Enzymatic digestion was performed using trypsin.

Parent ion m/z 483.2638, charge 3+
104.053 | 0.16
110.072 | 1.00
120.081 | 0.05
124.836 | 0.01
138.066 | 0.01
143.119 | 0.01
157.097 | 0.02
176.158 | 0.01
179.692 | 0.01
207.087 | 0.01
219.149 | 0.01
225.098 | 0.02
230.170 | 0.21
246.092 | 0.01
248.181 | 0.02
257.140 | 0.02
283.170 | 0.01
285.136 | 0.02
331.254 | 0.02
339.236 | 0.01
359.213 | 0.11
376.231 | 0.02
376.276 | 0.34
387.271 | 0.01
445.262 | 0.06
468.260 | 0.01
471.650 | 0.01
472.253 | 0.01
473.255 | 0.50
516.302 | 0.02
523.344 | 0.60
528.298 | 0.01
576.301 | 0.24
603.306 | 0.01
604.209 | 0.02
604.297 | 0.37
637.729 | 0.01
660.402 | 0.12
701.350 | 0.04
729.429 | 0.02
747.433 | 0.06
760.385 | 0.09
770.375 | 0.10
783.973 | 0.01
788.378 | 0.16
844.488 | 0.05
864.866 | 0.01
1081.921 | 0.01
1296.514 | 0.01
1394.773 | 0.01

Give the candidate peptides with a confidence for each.
[+229.1629]-ENMPSHFK[+229.1629] 99%

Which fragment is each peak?
376.276 is y1, 523.344 is y2, 660.402 is y3, 747.433 is y4, 844.488 is y5, 359.213 is b1, 473.255 is b2, 604.297 is b3, 701.350 is b4, 788.378 is b5, 729.429 is y4-18, 770.375 is b5-18, 445.262 is a2, 576.301 is a3, 760.385 is a5, 207.087 is int SH-18, 225.098 is int SH, 246.092 is int NM, 257.140 is int HF-28, 285.136 is int HF, 104.053 is Imm-M, 110.072 is Imm-H, 120.081 is Imm-F, 230.170 is tag ion